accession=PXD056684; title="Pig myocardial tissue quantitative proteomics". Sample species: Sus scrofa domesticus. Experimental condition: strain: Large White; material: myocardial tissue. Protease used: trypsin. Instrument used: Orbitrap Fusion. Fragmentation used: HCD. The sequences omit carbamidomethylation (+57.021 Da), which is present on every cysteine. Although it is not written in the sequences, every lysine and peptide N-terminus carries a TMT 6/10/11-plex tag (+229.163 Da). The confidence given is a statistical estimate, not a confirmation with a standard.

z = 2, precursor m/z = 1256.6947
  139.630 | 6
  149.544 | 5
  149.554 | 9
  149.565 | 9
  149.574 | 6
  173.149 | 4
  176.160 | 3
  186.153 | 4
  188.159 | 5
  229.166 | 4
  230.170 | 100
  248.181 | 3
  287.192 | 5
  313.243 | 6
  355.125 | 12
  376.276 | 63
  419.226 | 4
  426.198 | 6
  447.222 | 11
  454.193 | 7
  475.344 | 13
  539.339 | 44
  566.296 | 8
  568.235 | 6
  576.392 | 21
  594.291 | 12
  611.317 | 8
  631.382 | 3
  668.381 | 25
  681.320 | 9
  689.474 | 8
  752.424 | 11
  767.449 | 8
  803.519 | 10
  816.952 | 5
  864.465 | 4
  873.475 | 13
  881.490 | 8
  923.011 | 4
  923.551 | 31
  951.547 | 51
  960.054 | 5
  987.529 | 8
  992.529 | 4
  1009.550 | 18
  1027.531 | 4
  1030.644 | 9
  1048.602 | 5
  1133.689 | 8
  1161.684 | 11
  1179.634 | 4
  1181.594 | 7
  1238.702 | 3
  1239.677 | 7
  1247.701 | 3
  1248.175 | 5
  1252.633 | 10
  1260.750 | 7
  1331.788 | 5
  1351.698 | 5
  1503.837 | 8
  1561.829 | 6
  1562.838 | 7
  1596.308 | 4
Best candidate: GCFKPIVAGDQNVEYK (99%)
Formula: C105[13C]12H185N24[15N]3O31S
Monoisotopic mass: 2511.3764 Da
Mass error: -0.6 ppm
Explained intensity: 72%
Precursor neutral mass: 2511.375 Da
Order taken from the database: G9-D10
Fragment annotation:
  139.630 | 6 [?]
  149.544 | 5 [?]
  149.554 | 9 [?]
  149.565 | 9 [?]
  149.574 | 6 [?]
  173.149 | 4 [?]
  176.160 | 3 [?]
  186.153 | 4 [?]
  188.159 | 5 [?]
  229.166 | 4 [?]
  230.170 | 100 [whole tag]
  248.181 | 3 [?]
  287.192 | 5 [b1]
  313.243 | 6 [?]
  355.125 | 12 [?]
  376.276 | 63 [y1]
  419.226 | 4 [a2]
  426.198 | 6 [?]
  447.222 | 11 [b2]
  454.193 | 7 [?]
  475.344 | 13 [?]
  539.339 | 44 [y2]
  566.296 | 8 [a3]
  568.235 | 6 [?]
  576.392 | 21 [?]
  594.291 | 12 [b3]
  611.317 | 8 [?]
  631.382 | 3 [?]
  668.381 | 25 [y3]
  681.320 | 9 [?]
  689.474 | 8 [?]
  752.424 | 11 [b10(2+)]
  767.449 | 8 [y4]
  803.519 | 10 [?]
  816.952 | 5 [?]
  864.465 | 4 [y5-17]
  873.475 | 13 [b12(2+)]
  881.490 | 8 [y5]
  923.011 | 4 [b13(2+)]
  923.551 | 31 [a4]
  951.547 | 51 [b4]
  960.054 | 5 [y13(2+)]
  987.529 | 8 [b14(2+)]
  992.529 | 4 [y6-17]
  1009.550 | 18 [y6]
  1027.531 | 4 [?]
  1030.644 | 9 [?]
  1048.602 | 5 [b5]
  1133.689 | 8 [a6]
  1161.684 | 11 [b6]
  1179.634 | 4 [?]
  1181.594 | 7 [y8]
  1238.702 | 3 [?]
  1239.677 | 7 [?]
  1247.701 | 3 [?]
  1248.175 | 5 [precursor-17(2+)]
  1252.633 | 10 [y9]
  1260.750 | 7 [b7]
  1331.788 | 5 [b8]
  1351.698 | 5 [y10]
  1503.837 | 8 [b10]
  1561.829 | 6 [y12]
  1562.838 | 7 [y12 13C]
  1596.308 | 4 [?]